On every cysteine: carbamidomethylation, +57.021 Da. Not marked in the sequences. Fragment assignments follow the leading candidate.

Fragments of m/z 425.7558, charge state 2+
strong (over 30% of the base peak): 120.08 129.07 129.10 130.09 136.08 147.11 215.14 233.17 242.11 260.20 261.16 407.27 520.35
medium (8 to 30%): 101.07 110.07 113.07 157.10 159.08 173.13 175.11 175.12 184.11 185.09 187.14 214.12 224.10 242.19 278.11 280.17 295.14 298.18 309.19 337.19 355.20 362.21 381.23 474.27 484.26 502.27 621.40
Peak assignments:
101.07: a2
120.08: Imm-F
129.07: b2
129.10: y1-H2O
130.09: y1-NH3
147.11: y1
159.08: internal GT
187.14: internal TL-CO
215.14: internal TL
233.17: internal LF-CO
242.19: y2-H2O
260.20: y2
261.16: internal LF
362.21: internal TLF
381.23: y7-H2O^2+
407.27: y3
520.35: y4
621.40: y5
Possible identities:
* AGTTLFLK, confident
Modified residues: none; Precursor mass error: +1.2 ppm; Intensity explained: 68%; Cleavages seen: 6 of 7; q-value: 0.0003; Source protein: Peptidase, M23 family (HMPREF0397_0565, D5RBI0); Location: 178-185; Order not fixed by the main ion series: A1-G2

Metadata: This one is from Fusobacterium nucleatum subsp. nucleatum ATCC 23726. Gel band excision with in-gel trypsin digestion, or reduction/alkylation, acetone precipitation, Lys-C/trypsin digestion of total protein; nanoLC-MS/MS on Orbitrap Fusion ETD with EASY-nLC 1000; MaxQuant label-free quantification. Digestion enzyme: trypsin. These are HCD spectra acquired on Orbitrap Fusion.